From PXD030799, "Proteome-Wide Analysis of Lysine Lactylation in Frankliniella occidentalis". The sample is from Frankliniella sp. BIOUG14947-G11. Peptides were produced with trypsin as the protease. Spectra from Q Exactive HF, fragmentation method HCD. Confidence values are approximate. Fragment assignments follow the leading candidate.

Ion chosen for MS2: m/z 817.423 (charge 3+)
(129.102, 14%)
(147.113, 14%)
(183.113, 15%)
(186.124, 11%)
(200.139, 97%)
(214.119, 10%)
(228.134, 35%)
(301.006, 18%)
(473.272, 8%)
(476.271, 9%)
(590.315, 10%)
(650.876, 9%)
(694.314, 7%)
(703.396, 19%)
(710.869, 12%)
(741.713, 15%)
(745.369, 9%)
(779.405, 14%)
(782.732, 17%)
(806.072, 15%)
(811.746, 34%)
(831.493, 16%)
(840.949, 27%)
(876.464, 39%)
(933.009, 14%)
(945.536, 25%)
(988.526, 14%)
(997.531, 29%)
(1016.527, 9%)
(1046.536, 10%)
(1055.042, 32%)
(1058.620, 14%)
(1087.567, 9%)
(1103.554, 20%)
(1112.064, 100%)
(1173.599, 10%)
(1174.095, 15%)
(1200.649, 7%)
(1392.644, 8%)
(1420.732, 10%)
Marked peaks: 147.11 is y_1, 476.27 is y_3, 590.32 is y_4, 703.40 is y_5, 831.49 is y_6, 945.54 is y_7, 473.27 is y_7(2+), 1058.62 is y_8, 650.88 is y_10(2+), 840.95 is y_13(2+), 876.46 is y_14(2+), 933.01 is y_15(2+), 997.53 is y_16(2+), 1055.04 is y_17(2+), 1112.06 is y_18(2+), 741.71 is y_18(3+), 779.41 is y_19(3+), 228.13 is b_2, 1392.64 is b_12, 129.10 is y_1-18, 988.53 is y_16-18(2+), 1046.54 is y_17-17(2+), 1103.55 is y_18-17(2+), 200.14 is a_2, 811.75 is precursor-17(3+)
Peptide: NLNDEIAHQDELINKLNK(+72.02)EK [90%]
Modifications: lactylation on K18; Calculated monoisotopic mass: 2449.2449 Da; Share of listed intensity explained: 78%; Backbone bonds with an ion: 15 of 19; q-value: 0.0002; Neutral mass: 2449.247 Da